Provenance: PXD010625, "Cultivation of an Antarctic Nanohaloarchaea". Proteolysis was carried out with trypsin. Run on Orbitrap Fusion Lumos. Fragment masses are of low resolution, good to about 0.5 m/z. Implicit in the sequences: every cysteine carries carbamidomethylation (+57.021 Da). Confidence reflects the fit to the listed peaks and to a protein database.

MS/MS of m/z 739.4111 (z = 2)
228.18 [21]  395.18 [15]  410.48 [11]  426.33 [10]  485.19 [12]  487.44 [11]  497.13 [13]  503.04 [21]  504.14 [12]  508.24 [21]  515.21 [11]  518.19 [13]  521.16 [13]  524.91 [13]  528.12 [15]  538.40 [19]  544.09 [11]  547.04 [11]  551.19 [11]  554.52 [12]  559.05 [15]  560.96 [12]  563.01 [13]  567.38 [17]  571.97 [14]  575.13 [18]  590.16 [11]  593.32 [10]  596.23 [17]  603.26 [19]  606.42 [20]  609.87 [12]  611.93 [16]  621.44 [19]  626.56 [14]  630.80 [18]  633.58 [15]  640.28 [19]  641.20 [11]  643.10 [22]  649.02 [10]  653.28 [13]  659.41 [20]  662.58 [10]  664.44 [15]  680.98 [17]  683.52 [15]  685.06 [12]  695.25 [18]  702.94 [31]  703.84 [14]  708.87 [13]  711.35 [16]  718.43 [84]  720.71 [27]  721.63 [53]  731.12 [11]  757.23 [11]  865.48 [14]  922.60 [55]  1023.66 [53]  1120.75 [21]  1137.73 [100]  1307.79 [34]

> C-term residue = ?
Arginine, R.

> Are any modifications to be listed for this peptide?
Modifications to report: none.

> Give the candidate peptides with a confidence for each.
- AVGLNTGFPLIGYR	0.99

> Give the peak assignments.
y3 at 395.18 | y4 at 508.24 | y5 at 621.44 | y6 at 718.43 | y7 at 865.48 | y8 at 922.60 | y9 at 1023.66 | y10 at 1137.73 | y12 at 1307.79 | b3 at 228.18 | b6-H2O at 538.40

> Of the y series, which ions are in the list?
y3, y4, y5, y6, y7, y8, y9, y10 and y12.

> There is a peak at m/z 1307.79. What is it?
The annotation at m/z 1307.79 is y12, which stands for the last 12 residues (GLNTGFPLIGYR), charge 1+.

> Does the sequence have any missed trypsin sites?
The peptide contains none.